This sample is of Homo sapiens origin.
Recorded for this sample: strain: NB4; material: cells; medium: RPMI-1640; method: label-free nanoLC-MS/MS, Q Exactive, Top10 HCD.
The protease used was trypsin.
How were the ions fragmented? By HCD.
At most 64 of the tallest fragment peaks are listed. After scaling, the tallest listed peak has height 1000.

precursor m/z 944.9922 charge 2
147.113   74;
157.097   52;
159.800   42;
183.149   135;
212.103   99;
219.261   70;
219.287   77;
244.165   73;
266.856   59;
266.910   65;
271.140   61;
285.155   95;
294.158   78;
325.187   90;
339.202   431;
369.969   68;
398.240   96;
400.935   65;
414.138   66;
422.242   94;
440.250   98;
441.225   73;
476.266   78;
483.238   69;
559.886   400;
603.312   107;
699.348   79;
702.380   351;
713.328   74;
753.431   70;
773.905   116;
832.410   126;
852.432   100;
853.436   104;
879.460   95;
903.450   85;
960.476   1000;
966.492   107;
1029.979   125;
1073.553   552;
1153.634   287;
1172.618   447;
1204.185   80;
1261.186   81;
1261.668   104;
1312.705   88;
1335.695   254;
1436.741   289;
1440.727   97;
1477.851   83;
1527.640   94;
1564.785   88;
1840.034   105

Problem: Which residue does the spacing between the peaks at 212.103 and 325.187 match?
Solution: The distance between the peaks is 113.084, which fits the residue mass of leucine or isoleucine (L/I), 113.084.

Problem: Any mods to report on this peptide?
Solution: Modified: yes (carbamylation on the N-terminus).

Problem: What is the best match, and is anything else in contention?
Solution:
* (+43.01)-APIQTYVLGANNQETVK	0.99

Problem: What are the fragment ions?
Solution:
ion	m/z
y1+	147.11
y4+	476.27
y7+	832.41
y8+	903.45
y9+	960.48
y10+	1073.55
y11+	1172.62
y12+	1335.70
y13+	1436.74
y14+	1564.79
b2+	212.10
b3+	325.19
y14-H2O++	773.91
y16-NH3++	879.46
b6-H2O+	699.35
int. PIQ	339.20
int. PIQT	440.25
int. PIQTY	603.31
int. PIQTYV	702.38

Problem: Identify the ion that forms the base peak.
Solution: Peak at m/z 960.476, assigned y9+: the last 9 residues (GANNQETVK), charge 1+.

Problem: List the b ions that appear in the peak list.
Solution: b2 and b3.